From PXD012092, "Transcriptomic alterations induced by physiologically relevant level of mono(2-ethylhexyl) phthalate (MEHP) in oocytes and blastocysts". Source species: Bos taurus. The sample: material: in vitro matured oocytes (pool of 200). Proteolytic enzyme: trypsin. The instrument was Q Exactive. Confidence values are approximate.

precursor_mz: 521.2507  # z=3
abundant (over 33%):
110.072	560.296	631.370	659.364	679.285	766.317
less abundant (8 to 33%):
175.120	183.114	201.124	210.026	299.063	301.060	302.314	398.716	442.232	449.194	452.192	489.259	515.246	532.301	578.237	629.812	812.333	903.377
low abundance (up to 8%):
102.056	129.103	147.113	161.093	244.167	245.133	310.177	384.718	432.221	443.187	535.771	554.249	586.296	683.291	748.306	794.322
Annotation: y1 (175.120) | y4 (449.194) | y5 (578.237) | y6 (679.285) | y7 (766.317) | y8 (903.377) | y8 2+ (452.192) | b4 (489.259) | b4 2+ (245.133) | b5 (560.296) | b6 (659.364) | b7 2+ (398.716) | b8 2+ (442.232) | y7-H2O (748.306) | y8-H2O 2+ (443.187) | a5 (532.301) | a6 (631.370) | precursor-H2O 3+ (515.246) | imm. E (102.056) | imm. H (110.072)
Best match: RGFQAVHSTEC[Carbamidomethyl]GGR
Match confidence: 99%
Next best: none
Mods: carbamidomethylation on C11 | Theoretical neutral mass: 1560.7216 Da | Mass error: +5.6 ppm | Cleavages seen: 8 of 13 | Source protein: Metalloendopeptidase (TLL2, F1MF35) | Position in protein: 884-897 | Protein's organism: Bos taurus | Stretches of unproven order: R1-Q4, C11-G13